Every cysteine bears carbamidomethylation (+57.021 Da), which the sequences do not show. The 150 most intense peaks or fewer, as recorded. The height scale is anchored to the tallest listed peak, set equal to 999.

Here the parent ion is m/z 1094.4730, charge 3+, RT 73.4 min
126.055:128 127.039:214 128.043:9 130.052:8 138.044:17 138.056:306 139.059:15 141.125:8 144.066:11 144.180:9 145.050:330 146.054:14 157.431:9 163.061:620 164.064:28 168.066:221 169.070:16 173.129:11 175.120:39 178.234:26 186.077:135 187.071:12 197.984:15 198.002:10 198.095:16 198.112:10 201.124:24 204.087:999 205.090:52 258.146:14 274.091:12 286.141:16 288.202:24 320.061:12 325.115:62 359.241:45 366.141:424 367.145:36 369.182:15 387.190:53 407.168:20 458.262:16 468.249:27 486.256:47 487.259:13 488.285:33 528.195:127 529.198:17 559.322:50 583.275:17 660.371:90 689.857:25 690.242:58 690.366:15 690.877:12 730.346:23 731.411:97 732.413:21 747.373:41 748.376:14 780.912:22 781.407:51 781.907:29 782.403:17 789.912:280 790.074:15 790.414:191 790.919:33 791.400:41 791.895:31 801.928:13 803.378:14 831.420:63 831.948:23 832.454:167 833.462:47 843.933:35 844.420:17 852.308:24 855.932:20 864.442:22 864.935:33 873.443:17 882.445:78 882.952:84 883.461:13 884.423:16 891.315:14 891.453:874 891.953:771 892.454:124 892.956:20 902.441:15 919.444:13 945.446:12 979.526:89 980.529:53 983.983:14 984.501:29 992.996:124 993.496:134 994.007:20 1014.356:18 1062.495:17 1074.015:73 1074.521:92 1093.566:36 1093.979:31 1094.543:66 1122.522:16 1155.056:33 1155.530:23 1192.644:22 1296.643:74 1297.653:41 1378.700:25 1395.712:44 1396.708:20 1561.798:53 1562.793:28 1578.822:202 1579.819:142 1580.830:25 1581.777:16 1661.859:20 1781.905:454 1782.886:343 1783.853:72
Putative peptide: SLGEVN(HexNAc2Hex8)FTATAEALR
How sure: fairly high, 90%
Alternatives: -
Mods: an N-glycan of composition HexNAc2Hex8 on N6; Chemical formula: C132H217N21O74; Matched intensity: 68%; Bonds covered: 13 of 14; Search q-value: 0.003; Neutral mass: 3280.397 Da
Fragment ions: {"138.056": "HexNAc fragment oxonium", "139.059": "HexNAc fragment oxonium 13C", "144.066": "HexNAc fragment oxonium", "168.066": "HexNAc-2H2O oxonium", "169.070": "HexNAc-2H2O oxonium 13C", "173.129": "a2", "175.120": "y1", "186.077": "HexNAc-H2O oxonium", "187.071": "int GE", "201.124": "b2", "204.087": "HexNAc oxonium", "205.090": "HexNAc oxonium 13C", "258.146": "b3", "286.141": "int GEV", "288.202": "y2", "359.241": "y3", "366.141": "HexHexNAc oxonium", "367.145": "HexHexNAc oxonium 13C", "369.182": "b4-18", "387.190": "b4", "458.262": "a5", "468.249": "b5-18", "486.256": "b5", "487.259": "b5 13C", "488.285": "y4", "528.195": "Hex2HexNAc oxonium", "529.198": "Hex2HexNAc oxonium 13C", "559.322": "y5", "583.275": "b6-17", "660.371": "y6", "689.857": "y13(2+)", "730.346": "b7-17", "731.411": "y7", "732.413": "y7 13C", "747.373": "b7", "748.376": "b7 13C", "789.912": "Y0(2+)", "790.414": "Y0(2+) 13C", "790.919": "Y0(2+) 13C2", "832.454": "y8", "833.462": "y8 13C", "891.453": "Y1(2+)", "891.953": "Y1(2+) 13C", "892.454": "Y1(2+) 13C2", "892.956": "Y1(2+) 13C3", "979.526": "y9", "980.529": "y9 13C", "992.996": "Y2(2+)", "993.496": "Y2(2+) 13C", "994.007": "Y2(2+) 13C2", "1074.015": "Y3(2+)", "1074.521": "Y3(2+) 13C", "1155.056": "Y4(2+)", "1192.644": "y11", "1378.700": "y13", "1578.822": "Y0", "1579.819": "Y0 13C", "1580.830": "Y0 13C2", "1781.905": "Y1"}

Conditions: The peptides result from digestion with trypsin. Note that the data were acquired on Orbitrap Fusion Lumos with HCD fragmentation.